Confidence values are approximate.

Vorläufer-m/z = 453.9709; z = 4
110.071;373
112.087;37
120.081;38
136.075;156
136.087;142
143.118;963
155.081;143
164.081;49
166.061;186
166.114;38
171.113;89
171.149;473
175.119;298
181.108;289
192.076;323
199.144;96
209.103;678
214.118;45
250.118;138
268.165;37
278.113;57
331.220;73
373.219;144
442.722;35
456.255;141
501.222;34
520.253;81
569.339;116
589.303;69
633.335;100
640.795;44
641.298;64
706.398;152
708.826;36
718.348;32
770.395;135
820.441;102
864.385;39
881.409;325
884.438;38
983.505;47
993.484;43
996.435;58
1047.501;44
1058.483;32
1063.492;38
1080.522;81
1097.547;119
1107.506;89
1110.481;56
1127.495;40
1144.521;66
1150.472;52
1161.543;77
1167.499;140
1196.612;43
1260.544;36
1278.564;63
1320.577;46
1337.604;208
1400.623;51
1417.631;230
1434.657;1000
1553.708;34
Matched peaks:
| m/z | ion |
|---|---|
| 110.071 | H immonium |
| 112.087 | R-NH3 immonium |
| 136.075 | Y immonium |
| 143.118 | a2 |
| 155.081 | PG internal |
| 166.114 | y2++ |
| 171.113 | b2 |
| 175.119 | y1 |
| 181.108 | AH-CO internal |
| 209.103 | AH internal |
| 268.165 | PGL internal |
| 331.220 | y2 |
| 589.303 | y4 |
| 640.795 | y10++ |
| 641.298 | y10++ isotope |
| 708.826 | y12-H2O++ |
| 718.348 | y5 |
| 864.385 | y6-NH3 |
| 881.409 | y6 |
| 996.435 | y7 |
| 1110.481 | y8 |
| 1150.472 | y9-NH3 |
| 1167.499 | y9 |
| 1320.577 | y11-NH3 |
| 1337.604 | y11 |
| 1417.631 | y12-NH3 |
| 1434.657 | y12 |
| 1553.708 | y13-H2O |
Best match: GIAHPGLGNDYEEERR
Match probability: 0.99
Other contenders: nothing close
Modified residues: none; Chemical formula: C76H117N25O27; Theoretical neutral mass: 1811.8551 Da; Precursor mass error: -0.3 ppm; Share of listed intensity explained: 62%; Backbone bonds with an ion: 12 of 15; Residues whose order the peaks leave open: G1-I2, A3-H4

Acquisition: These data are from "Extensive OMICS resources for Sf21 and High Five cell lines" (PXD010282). Organisms in this study: Spodoptera frugiperda and Trichoplusia ni. Sample conditions: strain: Sf21; material: cells; extract: tryptic peptides, high pH reversed-phase prefractionated; method: MaxQuant Andromeda peak list, HCD FTMS. The proteins underwent trypsin digestion. Processing: isotope clusters collapsed and converted to charge 1; other peaks left as measured.